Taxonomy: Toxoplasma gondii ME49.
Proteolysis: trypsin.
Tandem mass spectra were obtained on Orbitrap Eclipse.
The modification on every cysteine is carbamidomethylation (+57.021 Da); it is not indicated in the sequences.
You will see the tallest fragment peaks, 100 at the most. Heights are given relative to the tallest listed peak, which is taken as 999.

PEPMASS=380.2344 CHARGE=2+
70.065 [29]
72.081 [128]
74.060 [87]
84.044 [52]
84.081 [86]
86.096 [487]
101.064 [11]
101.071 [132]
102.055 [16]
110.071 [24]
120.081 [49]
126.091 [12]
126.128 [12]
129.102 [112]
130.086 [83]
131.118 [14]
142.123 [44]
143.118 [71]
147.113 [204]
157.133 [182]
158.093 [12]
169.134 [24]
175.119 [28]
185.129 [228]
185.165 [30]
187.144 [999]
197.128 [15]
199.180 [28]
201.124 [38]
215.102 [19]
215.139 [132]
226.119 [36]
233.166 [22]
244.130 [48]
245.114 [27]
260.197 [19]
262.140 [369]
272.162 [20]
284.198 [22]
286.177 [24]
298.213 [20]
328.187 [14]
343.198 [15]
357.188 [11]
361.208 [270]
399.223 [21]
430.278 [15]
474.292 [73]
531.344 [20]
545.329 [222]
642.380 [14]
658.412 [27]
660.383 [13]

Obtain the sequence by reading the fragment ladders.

Charge 2+ and m/z 380.2344 put the neutral mass of the precursor at 758.454 Da.

Series: y; read from: C-terminus; start: water plus a proton (19.018):
y1 147.113: +128.095 = K
y2 262.140: +115.027 = D
y3 361.208: +99.068 = V
y4 474.292: +113.084 = L/I
y5 545.329: +71.037 = A
y6 658.412: +113.083 = L/I
Delta mass, final y ion to intact peptide (MH+): 101.05 = T

b ions, from the N-terminus, starting at a proton (1.007):
b2 215.139: +214.132 = a gap, perhaps L/I + T
b3 286.177: +71.038 = A

So the match is TLAIVDK, and its mass works out to 758.454 Da. Caveat: nothing in these steps tells L from I.

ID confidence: very strong
Annotation:
a2+	187.14
immonium L/I	86.10
y2+	262.14
y3+	361.21
internal LA	185.13
y5+	545.33
y1+	147.11
internal LA-CO	157.13
b2+	215.14
immonium V	72.08
y1-H2O+	129.10
a1+	74.06
immonium K-NH3	84.08
y1-NH3+	130.09
y4+	474.29
y2-H2O+	244.13
y6+	658.41
y2-NH3+	245.11
b3+	286.18
internal AIV	284.20
internal AIVD	399.22
internal LAI	298.21
internal VD	215.10
b2-H2O+	197.13
y3-H2O+	343.20
internal IVD	328.19